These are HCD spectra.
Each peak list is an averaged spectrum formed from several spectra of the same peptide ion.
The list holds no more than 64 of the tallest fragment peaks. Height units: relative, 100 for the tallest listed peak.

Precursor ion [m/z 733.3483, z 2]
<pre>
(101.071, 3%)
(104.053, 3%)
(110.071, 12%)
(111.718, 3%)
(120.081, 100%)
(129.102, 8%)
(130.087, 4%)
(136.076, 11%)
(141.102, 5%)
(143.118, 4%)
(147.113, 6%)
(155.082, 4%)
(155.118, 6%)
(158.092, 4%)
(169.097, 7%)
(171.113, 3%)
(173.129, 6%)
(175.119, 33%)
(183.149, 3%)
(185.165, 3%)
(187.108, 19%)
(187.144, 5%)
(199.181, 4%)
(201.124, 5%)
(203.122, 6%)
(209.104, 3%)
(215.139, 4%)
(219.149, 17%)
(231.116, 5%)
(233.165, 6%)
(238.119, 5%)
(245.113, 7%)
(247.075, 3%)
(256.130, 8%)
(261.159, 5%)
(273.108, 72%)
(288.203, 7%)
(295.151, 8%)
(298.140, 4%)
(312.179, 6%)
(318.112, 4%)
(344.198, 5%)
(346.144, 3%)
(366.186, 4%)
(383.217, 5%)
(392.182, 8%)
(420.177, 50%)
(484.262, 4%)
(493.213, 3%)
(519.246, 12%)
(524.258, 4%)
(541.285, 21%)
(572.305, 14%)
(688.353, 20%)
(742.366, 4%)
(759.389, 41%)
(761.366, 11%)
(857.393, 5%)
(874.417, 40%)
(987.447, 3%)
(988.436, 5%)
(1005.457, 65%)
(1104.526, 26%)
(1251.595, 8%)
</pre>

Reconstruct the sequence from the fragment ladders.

The neutral mass of the precursor (m/z 733.3483, 2+) is 1464.682 Da.

y fragments, read from the C-terminus, starting with one water and one proton (19.018):
y1 175.119: +156.101 = R
y2 312.179: +137.060 = H
y3 383.217: +71.038 = A
y4 484.262: +101.045 = T
y5 541.285: +57.023 = G
y6 688.353: +147.068 = F
y7 759.389: +71.036 = A
y8 874.417: +115.028 = D
y9 1005.457: +131.040 = M
y10 1104.526: +99.069 = V
y11 1251.595: +147.069 = F
Interval from the last y ion to the full peptide (MH+): 214.09 = a gap that could be D + V

Partial sequence: [214.09 Da]FVMDAFGTAHR.

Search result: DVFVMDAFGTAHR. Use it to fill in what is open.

Gap 214.09 -> DV (214.095)
Its calculated mass is 1464.682 Da, and the precursor gives 1464.682.

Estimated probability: 0.99
Peak assignments:
* 175.12 = y1
* 312.18 = y2
* 383.22 = y3
* 484.26 = y4
* 541.29 = y5
* 688.35 = y6
* 759.39 = y7
* 874.42 = y8
* 1005.46 = y9
* 1104.53 = y10
* 1251.60 = y11
* 158.09 = y1-NH3
* 295.15 = y2-NH3
* 366.19 = y3-NH3
* 524.26 = y5-NH3
* 742.37 = y7-NH3
* 857.39 = y8-NH3
* 987.45 = y9-H2O
* 988.44 = y9-NH3
* 187.11 = a2
* 203.12 = internal-VM-CO
* 209.10 = internal-AH
* 231.12 = internal-VM
* 247.08 = internal-MD
* 318.11 = internal-MDA
* 346.14 = internal-VMD
* 493.21 = internal-FVMD
* 104.05 = Imm-M
* 110.07 = Imm-H
* 120.08 = Imm-F